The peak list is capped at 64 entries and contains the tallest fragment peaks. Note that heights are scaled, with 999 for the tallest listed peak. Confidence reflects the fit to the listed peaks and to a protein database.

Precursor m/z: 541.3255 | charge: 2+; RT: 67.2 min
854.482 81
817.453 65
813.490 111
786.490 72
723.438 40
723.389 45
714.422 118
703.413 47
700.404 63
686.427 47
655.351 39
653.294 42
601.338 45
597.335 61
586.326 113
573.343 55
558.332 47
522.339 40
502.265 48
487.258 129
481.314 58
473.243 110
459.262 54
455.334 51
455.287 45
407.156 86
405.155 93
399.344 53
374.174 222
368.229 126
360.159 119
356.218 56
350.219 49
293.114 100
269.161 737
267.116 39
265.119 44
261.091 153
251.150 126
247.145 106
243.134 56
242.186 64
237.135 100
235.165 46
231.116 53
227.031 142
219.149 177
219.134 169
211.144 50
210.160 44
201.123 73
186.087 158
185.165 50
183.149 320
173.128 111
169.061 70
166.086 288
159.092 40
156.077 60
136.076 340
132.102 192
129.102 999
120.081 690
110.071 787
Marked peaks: 110.071 imm(H); 132.102 y1+; 210.160 b2-H2O+; 211.144 b2-NH3+; 251.150 y2-H2O+; 269.161 y2+; 350.219 y3-H2O+; 356.218 int. ELL; 360.159 int. VME; 368.229 y3+; 374.174 int. MEL; 455.287 int. ELLV; 473.243 int. VMEL; 481.314 y4+; 487.258 int. MELL; 573.343 a5+; 601.338 b5+; 686.427 a6+; 714.422 b6+; 723.438 y6+; 813.490 b7+; 854.482 y7+
Matches:
- KVMELLVHL, very strong, 99%
Molecular formula: C50H88N12O12S
Calculated mass: 1080.6365 Da
Mass error: -0.1 ppm
Share of listed intensity explained: 38%
Bond coverage: 6 of 8
Protein match: Proteasome adapter and scaffold protein ECM29 (ECPAS, Q5VYK3)
Protein's organism: Homo sapiens
Observed mass: 1080.636 Da
Order not shown by the fragments: K1-V2, E4-L5

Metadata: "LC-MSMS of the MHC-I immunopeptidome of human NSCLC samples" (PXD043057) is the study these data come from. Organism of origin: Homo sapiens. The peptides were analyzed without enzymatic digestion. MS instrument: orbitrap.